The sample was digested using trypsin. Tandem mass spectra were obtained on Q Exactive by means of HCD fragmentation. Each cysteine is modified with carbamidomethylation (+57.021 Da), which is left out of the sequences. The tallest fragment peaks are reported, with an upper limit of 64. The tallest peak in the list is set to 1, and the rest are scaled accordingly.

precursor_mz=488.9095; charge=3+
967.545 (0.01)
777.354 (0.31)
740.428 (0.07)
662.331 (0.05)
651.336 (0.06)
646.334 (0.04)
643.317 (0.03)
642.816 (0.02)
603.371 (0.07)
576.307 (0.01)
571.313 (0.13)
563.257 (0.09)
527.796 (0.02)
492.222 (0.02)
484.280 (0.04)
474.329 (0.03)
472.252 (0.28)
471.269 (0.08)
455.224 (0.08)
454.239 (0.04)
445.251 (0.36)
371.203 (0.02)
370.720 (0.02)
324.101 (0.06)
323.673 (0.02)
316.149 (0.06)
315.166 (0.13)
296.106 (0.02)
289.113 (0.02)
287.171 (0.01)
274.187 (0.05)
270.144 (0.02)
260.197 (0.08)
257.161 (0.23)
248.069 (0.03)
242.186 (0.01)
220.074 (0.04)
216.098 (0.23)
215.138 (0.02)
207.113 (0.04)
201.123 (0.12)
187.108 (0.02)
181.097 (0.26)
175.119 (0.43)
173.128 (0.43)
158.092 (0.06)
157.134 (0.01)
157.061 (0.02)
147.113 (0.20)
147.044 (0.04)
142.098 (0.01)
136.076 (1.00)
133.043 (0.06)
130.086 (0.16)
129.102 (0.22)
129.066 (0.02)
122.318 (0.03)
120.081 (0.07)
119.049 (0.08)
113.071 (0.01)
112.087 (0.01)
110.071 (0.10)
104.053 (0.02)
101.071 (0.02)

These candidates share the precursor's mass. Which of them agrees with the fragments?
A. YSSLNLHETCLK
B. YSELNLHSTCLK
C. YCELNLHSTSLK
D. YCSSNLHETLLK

D fits best. Totals of matched b and y ions: 3 for A, 3 for B, 5 for C and 10 for D.

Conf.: 99%
Annotated peaks:
- immonium H, 110.071
- y1-H2O, 129.102
- y1-NH3, 130.086
- immonium C(cam), 133.043
- immonium Y, 136.076
- y1, 147.113
- y2-H2O, 242.186
- y2, 260.197
- internal SSN, 289.113
- a2, 296.106
- internal SNL, 315.166
- b2, 324.101
- y6^2+, 370.720
- y4, 474.329
- y8^2+, 484.280
- y9^2+, 527.796
- y10^2+, 571.313
- y5, 603.371
- y11-NH3^2+, 642.816
- y6, 740.428